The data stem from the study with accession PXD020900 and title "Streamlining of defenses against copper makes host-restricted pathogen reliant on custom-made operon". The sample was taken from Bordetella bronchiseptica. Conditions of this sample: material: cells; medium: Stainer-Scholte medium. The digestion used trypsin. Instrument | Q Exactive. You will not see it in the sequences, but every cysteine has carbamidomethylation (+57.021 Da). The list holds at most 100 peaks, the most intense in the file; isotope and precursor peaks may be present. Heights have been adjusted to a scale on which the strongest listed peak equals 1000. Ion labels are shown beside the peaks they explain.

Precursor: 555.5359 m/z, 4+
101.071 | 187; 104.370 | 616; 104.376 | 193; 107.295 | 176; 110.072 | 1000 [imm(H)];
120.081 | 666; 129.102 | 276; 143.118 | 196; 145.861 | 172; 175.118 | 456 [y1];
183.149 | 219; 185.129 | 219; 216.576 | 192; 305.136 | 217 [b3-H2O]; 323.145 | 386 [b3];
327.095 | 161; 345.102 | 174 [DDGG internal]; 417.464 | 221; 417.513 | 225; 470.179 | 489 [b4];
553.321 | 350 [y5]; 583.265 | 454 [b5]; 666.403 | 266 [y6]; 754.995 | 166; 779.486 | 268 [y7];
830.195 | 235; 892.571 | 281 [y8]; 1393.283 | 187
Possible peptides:
1) HANM(+15.99)ILDDGGDATLLLHLGAR (0.90)
Formula: C94H155N29O31S
Calculated monoisotopic mass: 2218.1165 Da
Error: -0.9 ppm
Bonds covered: 8 of 20
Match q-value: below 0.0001
Protein: Adenosylhomocysteinase (ahcY, Q7WQX5)
Residues: 130-150
Species: Bordetella bronchiseptica
Precursor neutral mass: 2218.114 Da